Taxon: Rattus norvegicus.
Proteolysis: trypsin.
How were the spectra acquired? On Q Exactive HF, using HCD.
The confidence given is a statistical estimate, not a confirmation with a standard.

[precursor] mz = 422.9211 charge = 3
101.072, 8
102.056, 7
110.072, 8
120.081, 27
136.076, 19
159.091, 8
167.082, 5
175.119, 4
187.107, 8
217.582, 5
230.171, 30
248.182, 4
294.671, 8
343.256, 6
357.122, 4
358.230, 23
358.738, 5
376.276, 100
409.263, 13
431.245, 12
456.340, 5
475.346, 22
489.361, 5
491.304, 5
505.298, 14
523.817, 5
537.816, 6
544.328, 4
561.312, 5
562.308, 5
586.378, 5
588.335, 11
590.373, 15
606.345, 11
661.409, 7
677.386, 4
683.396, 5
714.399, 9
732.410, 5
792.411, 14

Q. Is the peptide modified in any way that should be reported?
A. Yes. To be listed: a TMT 6/10/11-plex tag on the N-terminus and a TMT 6/10/11-plex tag on K7.

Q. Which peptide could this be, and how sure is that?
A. (tmt)-QFTADVK(tmt)
Probability correct: 99%
Competing matches: nothing close

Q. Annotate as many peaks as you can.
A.
y(1) 376.276
y(2) 475.346
y(3) 590.373
y(4) 661.409
b(1) 358.230
b(2) 505.298
b(3) 606.345
b(4) 677.386
b(5) 792.411
b(3)-H2O 588.335
immonium Q 101.072
immonium F 120.081
intact tag 230.171

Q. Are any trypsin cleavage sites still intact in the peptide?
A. No missed sites.